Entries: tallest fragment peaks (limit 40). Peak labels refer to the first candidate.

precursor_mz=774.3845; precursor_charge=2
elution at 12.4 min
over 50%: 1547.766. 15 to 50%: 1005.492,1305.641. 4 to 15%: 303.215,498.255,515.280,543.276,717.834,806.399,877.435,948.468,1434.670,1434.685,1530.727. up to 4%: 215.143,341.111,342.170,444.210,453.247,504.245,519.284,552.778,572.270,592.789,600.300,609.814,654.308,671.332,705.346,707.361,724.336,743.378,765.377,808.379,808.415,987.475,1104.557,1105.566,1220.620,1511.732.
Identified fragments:
1547.766,parent
1005.492,y10
1305.641,y13
1434.685,y14
543.276,b5
877.435,y8
515.280,a5
303.215,y2
806.399,y7
948.468,y9
717.834,y14²⁺
519.284,y4
609.814,y12²⁺
987.475,y10-H2O
671.332,b7
444.210,b4
705.346,y6
552.778,y11²⁺
600.300,b6
654.308,b7-NH3
765.377,parent-H2O²⁺
1104.557,y11
Best candidate: IQ(deam)SNVGAATADTDKR, very strong
Elemental formula: C62H106N20O26; Theoretical neutral mass: 1546.7587 Da; Bonds covered: 11 of 14; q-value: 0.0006; Taxon: Caulobacter vibrioides; Measured neutral mass: 1546.754 Da; Order not fixed by the main ion series: A10-D11, T12-D13, K14-R15

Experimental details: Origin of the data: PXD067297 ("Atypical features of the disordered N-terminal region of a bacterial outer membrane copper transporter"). The biological source of the sample is Caulobacter vibrioides NA1000. The digesting enzyme was trypsin. Instrument of acquisition: timsTOF Pro.